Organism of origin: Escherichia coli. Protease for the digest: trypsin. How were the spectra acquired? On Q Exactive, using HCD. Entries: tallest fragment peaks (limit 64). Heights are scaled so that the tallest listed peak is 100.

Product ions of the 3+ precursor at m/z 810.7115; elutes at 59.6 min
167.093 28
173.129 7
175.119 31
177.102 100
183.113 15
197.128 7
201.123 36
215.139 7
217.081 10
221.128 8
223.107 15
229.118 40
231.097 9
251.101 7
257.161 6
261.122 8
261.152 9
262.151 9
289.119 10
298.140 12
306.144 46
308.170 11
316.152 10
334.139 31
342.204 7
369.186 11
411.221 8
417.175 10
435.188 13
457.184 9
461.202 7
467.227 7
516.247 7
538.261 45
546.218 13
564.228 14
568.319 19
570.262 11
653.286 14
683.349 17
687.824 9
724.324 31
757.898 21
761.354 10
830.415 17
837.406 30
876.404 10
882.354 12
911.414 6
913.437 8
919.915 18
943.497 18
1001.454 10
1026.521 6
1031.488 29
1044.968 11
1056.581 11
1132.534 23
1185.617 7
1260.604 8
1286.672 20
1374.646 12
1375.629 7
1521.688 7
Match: LDLSYSETFNQTH[+57.0215]LADAYER (probable)
Chemical formula: C106H156N28O38; Calculated mass: 2429.1135 Da; Matched intensity: 48%; Organism: Escherichia coli; Observed mass: 2429.113 Da; Residues whose order the peaks leave open: L1-D2, E7-T8, Y18-E19
Peak annotations: 175.12 [y1], 201.12 [a2], 217.08 [int(SE)], 223.11 [int(SY-CO)], 229.12 [b2], 231.10 [int(ET)], 251.10 [int(SY)], 261.12 [y4-NH3++], 298.14 [int(DLS-H2O)], 308.17 [int(H[+57.0215]L)], 316.15 [int(DLS)], 342.20 [b3], 411.22 [b4-H2O], 467.23 [y3], 516.25 [y8++], 538.26 [y4], 653.29 [y5], 687.82 [y11++], 724.32 [y6], 761.35 [y12++], 837.41 [y7], 876.40 [y14++], 911.41 [y15-NH3++], 919.92 [y15++], 1001.45 [y16++], 1031.49 [y8], 1044.97 [y17++], 1132.53 [y9], 1260.60 [y10], 1374.65 [y11], 1521.69 [y12]